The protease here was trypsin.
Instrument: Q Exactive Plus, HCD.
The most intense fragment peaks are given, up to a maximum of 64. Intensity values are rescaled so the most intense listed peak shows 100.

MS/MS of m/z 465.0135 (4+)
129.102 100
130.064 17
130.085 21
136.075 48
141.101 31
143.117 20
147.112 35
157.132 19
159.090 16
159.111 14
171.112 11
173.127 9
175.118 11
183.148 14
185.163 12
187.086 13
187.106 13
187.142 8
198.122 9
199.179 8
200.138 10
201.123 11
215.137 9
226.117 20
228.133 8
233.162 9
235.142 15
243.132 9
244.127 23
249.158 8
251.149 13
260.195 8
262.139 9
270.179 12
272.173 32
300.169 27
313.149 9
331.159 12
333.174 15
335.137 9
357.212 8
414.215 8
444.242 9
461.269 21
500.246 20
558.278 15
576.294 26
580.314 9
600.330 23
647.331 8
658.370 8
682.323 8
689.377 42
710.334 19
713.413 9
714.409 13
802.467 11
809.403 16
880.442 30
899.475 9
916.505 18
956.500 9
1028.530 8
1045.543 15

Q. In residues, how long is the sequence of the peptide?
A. Number of residues: 17.

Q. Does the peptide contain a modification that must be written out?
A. No, none to report.

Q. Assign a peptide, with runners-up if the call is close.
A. VSDKIGVIENLLDKADK [secure]

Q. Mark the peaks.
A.
  129.102 y1-H2O
  130.085 y1-NH3
  147.112 y1
  159.111 a2
  187.106 b2
  244.127 y2-H2O
  262.139 y2
  270.179 IGV internal
  313.149 SDK-H2O internal
  331.159 SDK internal
  333.174 y3
  357.212 DKI internal
  444.242 y4-NH3
  461.269 y4
  558.278 y5-H2O
  576.294 y5
  600.330 b6
  689.377 y6
  714.409 y13^2
  802.467 y7
  899.475 y8-NH3
  916.505 y8
  1045.543 y9

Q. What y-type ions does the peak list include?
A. y1, y2, y3, y4, y5, y6, y7, y8, y9 and y13.

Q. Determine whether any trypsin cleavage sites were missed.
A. Uncut after K4 and K14; total 2.

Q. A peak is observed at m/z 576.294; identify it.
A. The identity of the m/z 576.294 peak is y5: the last 5 residues (DKADK), charge 1+.

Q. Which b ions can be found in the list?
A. b2 and b6.